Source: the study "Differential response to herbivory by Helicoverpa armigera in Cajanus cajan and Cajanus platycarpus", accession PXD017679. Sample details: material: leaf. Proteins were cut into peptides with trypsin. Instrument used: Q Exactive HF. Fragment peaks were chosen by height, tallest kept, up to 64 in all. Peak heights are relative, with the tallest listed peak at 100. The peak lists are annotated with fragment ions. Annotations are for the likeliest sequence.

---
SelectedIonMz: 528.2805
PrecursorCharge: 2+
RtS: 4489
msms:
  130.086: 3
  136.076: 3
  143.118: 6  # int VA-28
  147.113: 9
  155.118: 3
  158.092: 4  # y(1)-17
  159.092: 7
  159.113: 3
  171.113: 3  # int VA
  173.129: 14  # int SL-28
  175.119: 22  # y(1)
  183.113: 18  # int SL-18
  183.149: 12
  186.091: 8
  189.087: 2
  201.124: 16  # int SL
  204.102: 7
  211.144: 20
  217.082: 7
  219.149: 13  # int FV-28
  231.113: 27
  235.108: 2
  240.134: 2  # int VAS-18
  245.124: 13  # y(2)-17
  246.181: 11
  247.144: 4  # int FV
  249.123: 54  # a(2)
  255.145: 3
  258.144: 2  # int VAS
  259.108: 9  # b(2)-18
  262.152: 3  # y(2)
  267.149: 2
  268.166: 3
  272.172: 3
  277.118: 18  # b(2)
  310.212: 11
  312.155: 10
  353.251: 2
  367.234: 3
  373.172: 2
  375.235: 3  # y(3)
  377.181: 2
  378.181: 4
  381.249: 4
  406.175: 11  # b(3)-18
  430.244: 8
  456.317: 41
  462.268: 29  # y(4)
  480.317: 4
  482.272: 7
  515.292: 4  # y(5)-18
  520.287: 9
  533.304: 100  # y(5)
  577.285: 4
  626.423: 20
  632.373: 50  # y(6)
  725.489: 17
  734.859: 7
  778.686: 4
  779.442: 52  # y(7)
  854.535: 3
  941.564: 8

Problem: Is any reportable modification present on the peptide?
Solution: No.

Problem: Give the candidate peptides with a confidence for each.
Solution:
1. EFFVASLSR [confident]

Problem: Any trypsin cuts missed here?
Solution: None were missed.